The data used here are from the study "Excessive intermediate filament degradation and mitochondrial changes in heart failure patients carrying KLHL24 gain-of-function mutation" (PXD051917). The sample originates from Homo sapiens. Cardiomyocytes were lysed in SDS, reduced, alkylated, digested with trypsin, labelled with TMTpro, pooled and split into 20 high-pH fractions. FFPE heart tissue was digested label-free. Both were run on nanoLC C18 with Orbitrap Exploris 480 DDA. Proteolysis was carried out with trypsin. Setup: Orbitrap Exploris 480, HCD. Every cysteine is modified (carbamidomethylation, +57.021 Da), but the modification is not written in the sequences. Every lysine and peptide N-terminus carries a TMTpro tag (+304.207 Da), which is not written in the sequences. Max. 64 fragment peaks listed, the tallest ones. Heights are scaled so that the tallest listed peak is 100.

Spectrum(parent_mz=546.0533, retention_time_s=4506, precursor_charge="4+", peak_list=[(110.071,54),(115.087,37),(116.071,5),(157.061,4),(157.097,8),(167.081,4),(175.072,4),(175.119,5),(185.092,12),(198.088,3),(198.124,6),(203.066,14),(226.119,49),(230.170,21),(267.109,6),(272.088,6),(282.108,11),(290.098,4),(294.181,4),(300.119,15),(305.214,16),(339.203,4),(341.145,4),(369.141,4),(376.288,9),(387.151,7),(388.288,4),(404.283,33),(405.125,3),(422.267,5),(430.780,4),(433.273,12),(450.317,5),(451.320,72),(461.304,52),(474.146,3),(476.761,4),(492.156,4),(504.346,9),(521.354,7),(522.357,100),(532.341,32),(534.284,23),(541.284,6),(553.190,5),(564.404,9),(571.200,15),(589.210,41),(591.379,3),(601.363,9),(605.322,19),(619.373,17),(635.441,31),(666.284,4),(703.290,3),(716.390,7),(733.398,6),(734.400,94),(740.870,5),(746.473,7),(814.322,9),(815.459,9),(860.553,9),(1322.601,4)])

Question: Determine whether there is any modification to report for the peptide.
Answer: Modifications to report: none.

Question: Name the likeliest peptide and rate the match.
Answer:
* NDAPLHEINGDHLK	firm

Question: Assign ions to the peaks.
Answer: imm(H) 110.071, whole tag 305.214, y1 451.320, b6^2 476.761, b2 534.284, b7^2 541.284, y2 564.404, b3 605.322, b11^2 740.870, b5 815.459
Probably mixed in: VGASDPSDSSDPQIAK (4+, m/z 546.29): b2 461.304, y2 522.357, b3 532.341, b4 619.373, y3 635.441, b5 734.400, y5 860.553, b11 1322.601